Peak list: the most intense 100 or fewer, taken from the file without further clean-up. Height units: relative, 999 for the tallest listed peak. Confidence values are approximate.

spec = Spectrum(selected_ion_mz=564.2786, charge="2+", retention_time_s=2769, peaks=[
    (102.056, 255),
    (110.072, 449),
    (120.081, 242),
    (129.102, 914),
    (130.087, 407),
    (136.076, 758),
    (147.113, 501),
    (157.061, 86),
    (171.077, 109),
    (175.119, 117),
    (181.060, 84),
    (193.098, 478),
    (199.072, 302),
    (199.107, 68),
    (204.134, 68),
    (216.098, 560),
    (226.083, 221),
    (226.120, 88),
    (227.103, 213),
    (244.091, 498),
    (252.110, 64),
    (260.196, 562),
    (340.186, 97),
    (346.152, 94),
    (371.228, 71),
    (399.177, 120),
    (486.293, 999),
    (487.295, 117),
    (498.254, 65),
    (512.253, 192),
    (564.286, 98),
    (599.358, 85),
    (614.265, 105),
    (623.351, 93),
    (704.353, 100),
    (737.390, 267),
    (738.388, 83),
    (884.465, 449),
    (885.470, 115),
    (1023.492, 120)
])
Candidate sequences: {"NEFNHPELK": "secure, 99%"}
Modifications: none
Formula: C50H74N14O16
Calculated monoisotopic mass: 1126.5407 Da
Precursor error: +1.7 ppm
Matched intensity: 72%
Backbone bonds with an ion: 6 of 8
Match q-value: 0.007
Peak assignments: 147.113 [y1 +K]; 260.196 [y2 +L]; 486.293 [y4 +PE]; 623.351 [y5 +H]; 737.390 [y6 +N]; 884.465 [y7 +F]; 244.091 [b2 +NE]; 129.102 [y1-H2O]; 130.087 [y1-NH3]; 371.228 [y3-H2O]; 498.254 [y8-H2O++]; 226.083 [b2-H2O]; 216.098 [a2]; 199.107 [PE-CO internal]; 227.103 [PE internal]; 252.110 [NH internal]; 340.186 [PEL internal]; 399.177 [FNH internal]; 102.056 [imm. E]; 110.072 [imm. H]; 120.081 [imm. F]; 487.295 [y4 isotope]; 738.388 [y6 isotope]; 885.470 [y7 isotope]

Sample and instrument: The sample was digested using trypsin. MS instrument: Q Exactive.